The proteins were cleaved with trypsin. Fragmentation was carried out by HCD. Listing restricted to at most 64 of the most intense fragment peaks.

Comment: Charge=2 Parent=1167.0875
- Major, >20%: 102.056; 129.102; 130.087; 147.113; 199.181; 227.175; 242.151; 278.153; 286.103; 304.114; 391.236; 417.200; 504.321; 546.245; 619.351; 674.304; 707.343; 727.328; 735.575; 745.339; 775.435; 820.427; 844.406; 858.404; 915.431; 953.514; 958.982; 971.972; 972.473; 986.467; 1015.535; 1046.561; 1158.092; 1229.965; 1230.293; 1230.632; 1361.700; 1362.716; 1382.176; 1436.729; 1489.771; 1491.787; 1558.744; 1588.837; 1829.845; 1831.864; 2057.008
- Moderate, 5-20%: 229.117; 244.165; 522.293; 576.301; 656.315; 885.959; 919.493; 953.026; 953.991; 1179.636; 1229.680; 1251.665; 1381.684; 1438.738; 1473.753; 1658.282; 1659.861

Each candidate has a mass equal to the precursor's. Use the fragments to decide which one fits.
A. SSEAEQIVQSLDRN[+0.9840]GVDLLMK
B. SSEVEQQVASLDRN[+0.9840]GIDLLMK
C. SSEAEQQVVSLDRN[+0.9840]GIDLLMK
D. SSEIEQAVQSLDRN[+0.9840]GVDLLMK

(D)
b and y ions matched to peaks: 19 for A, 10 for B, 10 for C and 24 for D.

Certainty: 0.99
Fragment ions: immonium E at 102.056, y1-H2O at 129.102, y1-NH3 at 130.087, y1 at 147.113, LL-CO internal at 199.181, LL internal at 227.175, LD internal at 229.117, y2 at 278.153, b3-H2O at 286.103, b3 at 304.114, y3 at 391.236, b4 at 417.200, y4 at 504.321, b5 at 546.245, y5 at 619.351, b6 at 674.304, b7-H2O at 727.328, b7 at 745.339, y7 at 775.435, b8 at 844.406, y16-NH3(2+) at 885.959, b17(2+) at 915.431, y17(2+) at 958.982, b18(2+) at 971.972, b9 at 972.473, y18(2+) at 1015.535, y9 at 1046.561, parent-H2O(2+) at 1158.092, y12 at 1361.700, y13 at 1489.771, b14 at 1558.744, y14 at 1588.837, y15 at 1659.861, b17 at 1829.845